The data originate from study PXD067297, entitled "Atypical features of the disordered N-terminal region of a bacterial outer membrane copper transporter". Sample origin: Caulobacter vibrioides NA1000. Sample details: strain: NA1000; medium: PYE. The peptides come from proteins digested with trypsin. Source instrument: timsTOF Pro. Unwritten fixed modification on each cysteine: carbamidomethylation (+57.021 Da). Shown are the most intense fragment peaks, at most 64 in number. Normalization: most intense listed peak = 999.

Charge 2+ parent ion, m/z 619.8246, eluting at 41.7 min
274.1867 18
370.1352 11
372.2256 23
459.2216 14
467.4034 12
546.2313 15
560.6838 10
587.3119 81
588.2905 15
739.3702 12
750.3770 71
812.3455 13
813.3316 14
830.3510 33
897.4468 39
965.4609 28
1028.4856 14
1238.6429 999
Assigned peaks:
mz,ion
274.19,y2
739.37,b5
965.46,b7
1238.64,prec
Best candidate: [Gln->pyro-Glu]-QVWWRPEVR
Chance of being right: 90%
Also possible: none in contention
PTMs: cyclisation to pyroglutamate on the N-terminus
Monoisotopic mass: 1237.6356 Da
Cleavages seen: 2 of 8
Protein match: Autotransporter protein (CCNA_00290, A0A0H3C5K7)
Taxon: Caulobacter vibrioides
Observed mass: 1237.635 Da
Another precursor seems to contribute: NTDGVDLDMFYSQPQK, 3+, precursor 619.95. Ions: y3 372.23, y5 587.31, y6 750.38, b8 830.35, y7 897.45, y8 1028.49